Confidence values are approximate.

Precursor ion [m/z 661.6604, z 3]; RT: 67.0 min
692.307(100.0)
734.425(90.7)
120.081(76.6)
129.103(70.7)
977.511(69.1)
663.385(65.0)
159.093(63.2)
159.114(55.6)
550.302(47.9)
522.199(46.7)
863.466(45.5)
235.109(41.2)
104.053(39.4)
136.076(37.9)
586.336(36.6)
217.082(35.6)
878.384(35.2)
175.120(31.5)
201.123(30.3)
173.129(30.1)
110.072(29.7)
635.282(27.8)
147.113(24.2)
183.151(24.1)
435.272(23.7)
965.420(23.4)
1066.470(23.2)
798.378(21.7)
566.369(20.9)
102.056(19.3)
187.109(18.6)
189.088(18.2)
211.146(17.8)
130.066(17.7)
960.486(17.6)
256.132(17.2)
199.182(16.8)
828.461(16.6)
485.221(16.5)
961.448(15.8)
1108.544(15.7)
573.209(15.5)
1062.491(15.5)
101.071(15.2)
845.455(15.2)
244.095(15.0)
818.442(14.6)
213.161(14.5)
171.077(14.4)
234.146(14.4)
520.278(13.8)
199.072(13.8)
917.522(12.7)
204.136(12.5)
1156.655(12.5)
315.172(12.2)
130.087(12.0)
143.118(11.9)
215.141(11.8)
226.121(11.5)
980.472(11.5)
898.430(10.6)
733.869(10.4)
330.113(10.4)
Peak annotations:
| m/z | ion |
|---|---|
| 175.120 | y1 |
| 435.272 | y3 |
| 550.302 | y4 |
| 663.385 | y5 |
| 734.425 | y6 |
| 863.466 | y7 |
| 977.511 | y8 |
| 1108.544 | y9 |
| 217.082 | b2 |
| 845.455 | y7-H2O |
| 960.486 | y8-NH3 |
| 199.072 | b2-H2O |
| 102.056 | a1 |
| 189.088 | a2 |
| 101.071 | imm Q |
| 104.053 | imm M |
| 120.081 | imm F |
Candidate: ESQVSKESMNEALDIFR [90%]
Mods: none; Calculated monoisotopic mass: 1981.9415 Da; Matched intensity: 36%; Bonds covered: 9 of 16; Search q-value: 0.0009; Protein's organism: Saccharomyces cerevisiae; Neutral mass: 1981.959 Da; Order not fixed by the main ion series: E1-S2, Q3-S8, I15-F16

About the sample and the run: Taxonomy: Saccharomyces cerevisiae. Sample conditions: material: mitochondria; method: Orbitrap Exploris 480, DDA positive mode. Digested with trypsin.